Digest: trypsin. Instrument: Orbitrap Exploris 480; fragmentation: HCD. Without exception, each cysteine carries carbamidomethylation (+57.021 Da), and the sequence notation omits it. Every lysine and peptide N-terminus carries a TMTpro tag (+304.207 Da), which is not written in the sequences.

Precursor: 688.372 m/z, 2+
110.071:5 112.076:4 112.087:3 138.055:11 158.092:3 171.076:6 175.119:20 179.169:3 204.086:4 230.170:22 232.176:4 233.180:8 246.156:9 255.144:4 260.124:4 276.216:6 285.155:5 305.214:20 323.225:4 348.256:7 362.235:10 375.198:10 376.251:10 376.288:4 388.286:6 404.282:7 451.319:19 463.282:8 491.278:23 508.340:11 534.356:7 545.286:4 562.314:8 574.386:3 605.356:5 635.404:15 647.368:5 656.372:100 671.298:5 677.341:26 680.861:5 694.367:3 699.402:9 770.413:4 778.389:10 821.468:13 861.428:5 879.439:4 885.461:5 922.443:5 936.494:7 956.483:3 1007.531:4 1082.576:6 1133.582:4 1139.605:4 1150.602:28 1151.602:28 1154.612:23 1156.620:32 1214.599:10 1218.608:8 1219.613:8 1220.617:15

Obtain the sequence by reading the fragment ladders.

The precursor m/z of 688.372 at charge 2+ translates to a neutral mass of 1374.729 Da.

Beginning at water plus a proton (19.018), read the y ions from the C-terminus:
y1 451.319: +432.301 = K(+304.21)
y3 699.402: +248.083 = tentatively M(+15.99) + T, order unknown
y5 885.461: +186.059 = tentatively A + D, or E + G, order unknown
Step from the last y ion to MH+: 490.28 = tentatively W, or A + D, or E + G, after taking off the terminal +304.21, order unknown

b series, reading in from the N-terminus, initial value a proton (1.007):
b1 376.251: +375.244 = A with the terminal +304.21
b2 491.278: +115.027 = D
b3 562.314: +71.036 = A
b4 677.341: +115.027 = D
b5 778.389: +101.048 = T
End of the b ladder to MH+ - H2O: 579.34 = tentatively K(+304.21) + M(+15.99), order unknown

Joining the ladders at b 778.389 and y 451.319: 147.04 = M(+15.99)

It matches ADADTM[Oxidation]K, which is 1374.731 Da by calculation.

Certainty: almost certain, 99%
Peaks accounted for: 451.319 = y1, 699.402 = y3, 885.461 = y5, 376.251 = b1, 491.278 = b2, 562.314 = b3, 677.341 = b4, 778.389 = b5, 534.356 = y2-CH4SO, 635.404 = y3-CH4SO, 821.468 = y5-CH4SO, 936.494 = y6-CH4SO, 861.428 = b6-CH4SO, 348.256 = a1, 463.282 = a2, 656.372 = parent-CH4SO++, 305.214 = cleaved tag